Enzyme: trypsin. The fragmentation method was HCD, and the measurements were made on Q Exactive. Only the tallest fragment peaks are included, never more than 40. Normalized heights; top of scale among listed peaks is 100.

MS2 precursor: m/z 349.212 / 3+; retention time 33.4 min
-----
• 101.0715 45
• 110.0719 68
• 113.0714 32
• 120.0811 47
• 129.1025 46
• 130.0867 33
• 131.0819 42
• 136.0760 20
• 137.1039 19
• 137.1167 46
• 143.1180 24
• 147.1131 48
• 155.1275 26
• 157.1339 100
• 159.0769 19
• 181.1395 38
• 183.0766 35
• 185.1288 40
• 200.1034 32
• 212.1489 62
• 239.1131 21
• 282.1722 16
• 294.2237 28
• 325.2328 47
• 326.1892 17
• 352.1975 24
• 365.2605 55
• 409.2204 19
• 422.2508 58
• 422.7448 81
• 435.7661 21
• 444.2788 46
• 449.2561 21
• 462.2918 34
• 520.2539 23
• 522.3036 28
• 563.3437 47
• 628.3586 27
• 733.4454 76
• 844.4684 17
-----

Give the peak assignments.
Imm-Q 101.07
Imm-H 110.07
y1-H2O+ 137.12
y1+ 155.13
a2+ 157.13
b2+ 185.13
internal-AQ 200.10
y2+ 212.15
internal-TH 239.11
y5++ 282.17
y3+ 325.23
b4-H2O+ 352.20
internal-GLTH 409.22
y8-H2O++ 422.25
y8-NH3++ 422.74
y4-H2O+ 444.28
y4+ 462.29
y5+ 563.34
y7+ 733.45

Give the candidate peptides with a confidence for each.
LAQGLTHLGK(+8) (very strong, 99%)

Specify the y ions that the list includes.
y1, y2, y3, y4, y5 and y7.